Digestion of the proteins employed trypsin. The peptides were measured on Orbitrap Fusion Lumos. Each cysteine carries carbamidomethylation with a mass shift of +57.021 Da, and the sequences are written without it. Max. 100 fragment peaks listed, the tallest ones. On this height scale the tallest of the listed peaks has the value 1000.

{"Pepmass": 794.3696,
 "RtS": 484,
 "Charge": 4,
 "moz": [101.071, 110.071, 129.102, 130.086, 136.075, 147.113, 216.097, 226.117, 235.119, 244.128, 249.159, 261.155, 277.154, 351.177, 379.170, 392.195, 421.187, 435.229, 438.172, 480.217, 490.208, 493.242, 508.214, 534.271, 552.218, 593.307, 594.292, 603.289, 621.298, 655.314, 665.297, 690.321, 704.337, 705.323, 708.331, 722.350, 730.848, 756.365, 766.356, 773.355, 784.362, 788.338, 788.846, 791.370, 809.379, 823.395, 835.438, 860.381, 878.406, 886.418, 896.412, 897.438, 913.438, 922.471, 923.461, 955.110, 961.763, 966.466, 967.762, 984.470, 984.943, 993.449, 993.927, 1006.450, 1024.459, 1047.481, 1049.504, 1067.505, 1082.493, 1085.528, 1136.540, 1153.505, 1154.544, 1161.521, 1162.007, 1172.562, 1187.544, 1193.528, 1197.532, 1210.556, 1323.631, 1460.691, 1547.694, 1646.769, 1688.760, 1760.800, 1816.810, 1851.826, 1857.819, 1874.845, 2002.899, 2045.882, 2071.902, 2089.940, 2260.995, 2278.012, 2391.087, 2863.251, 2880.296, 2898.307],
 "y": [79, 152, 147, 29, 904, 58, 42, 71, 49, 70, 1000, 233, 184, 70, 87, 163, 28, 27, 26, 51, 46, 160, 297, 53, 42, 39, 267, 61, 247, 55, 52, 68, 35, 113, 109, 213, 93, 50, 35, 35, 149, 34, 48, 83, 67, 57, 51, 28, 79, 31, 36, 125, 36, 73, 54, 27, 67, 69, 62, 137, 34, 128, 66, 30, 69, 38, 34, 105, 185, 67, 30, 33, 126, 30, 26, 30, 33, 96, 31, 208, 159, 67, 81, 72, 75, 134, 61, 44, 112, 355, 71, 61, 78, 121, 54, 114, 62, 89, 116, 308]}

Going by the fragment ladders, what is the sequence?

The precursor at m/z 794.3696, charge 4+, has a neutral mass of 3173.449 Da.

Reading from the C-terminal end, the y series starts at water plus a proton (19.018):
y1 147.113: +128.095 = K
y2 261.155: +114.042 = N
y3 392.195: +131.040 = M
y4 493.242: +101.047 = T
y5 594.292: +101.050 = T
y6 722.350: +128.058 = Q
y7 835.438: +113.088 = L/I
y8 922.471: +87.033 = S
y9 1082.493: +160.022 = C(+57.02)
y10 1210.556: +128.063 = Q
y11 1323.631: +113.075 = L/I
y12 1460.691: +137.060 = H
y 1760.800: +300.109 = a mass that would fit H + Y, or N + W
y 1874.845: +114.045 = N
y 2002.899: +128.054 = Q
y 2089.940: +87.041 = S
y 2278.012: +188.072 = a mass that would fit G + M, or S + T
y 2391.087: +113.075 = L/I
y 2898.307: +507.220 = residues not identified by this step
Gap from the last y ion to MH+: 276.15 = a mass that would fit L/I + Y

Take a proton (1.007) as the start and read the b series from the N-terminus:
b2 277.154: +276.147 = a mass that would fit L/I + Y
b 655.314: +378.160 = residues not identified by this step
b 784.362: +129.048 = E
b 897.438: +113.076 = L/I
b 984.470: +87.032 = S
b 1085.528: +101.058 = T
b 1172.562: +87.034 = S
b 1851.826: +679.264 = residues not identified by this step

Together the steps give {276.147}{378.160}ELSTSQN{300.109}HLQCSLQTTMNK, with each open stretch written as its mass. Mass does not tell L from I, so L stands for either.

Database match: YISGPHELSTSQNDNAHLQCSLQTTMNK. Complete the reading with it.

Gap 276.147 -> YI (276.147)
Gap 378.160 -> SGPH (378.165)
Gap 300.109 -> DNA (300.107)
Its calculated mass is 3173.451 Da, and the precursor gives 3173.449.

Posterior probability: 99%
Ion assignments: imm(Q) 101.071; imm(H) 110.071; y1-H2O 129.102; y1-NH3 130.086; imm(Y) 136.075; y1 147.113; int. SQ 216.097; int. PH 235.119; y2-NH3 244.128; a2 249.159; y2 261.155; b2 277.154; int. SGPH 379.170; y3 392.195; int. DNAH 438.172; y4 493.242; y5 594.292; b6 655.314; y6-H2O 704.337; y6-NH3 705.323; y6 722.350; y12++ 730.848; a7 756.365; b7-H2O 766.356; b7 784.362; y14++ 823.395; y7 835.438; y23+++ 886.418; b8 897.438; y8 922.471; b9-H2O 966.466; b9 984.470; y17-NH3++ 993.449; b10-H2O 1067.505; y9 1082.493; b10 1085.528; b11-H2O 1154.544; b21-H2O++ 1161.521; b21-NH3++ 1162.007; b11 1172.562; y21-NH3++ 1187.544; y10-NH3 1193.528; y10 1210.556; y11 1323.631; y12 1460.691; y15 1760.800; b17 1851.826; y16-NH3 1857.819; y16 1874.845; y17 2002.899; y18-H2O 2071.902; y18 2089.940; y20-NH3 2260.995; y20 2278.012; y21 2391.087; y26-H2O 2880.296; y26 2898.307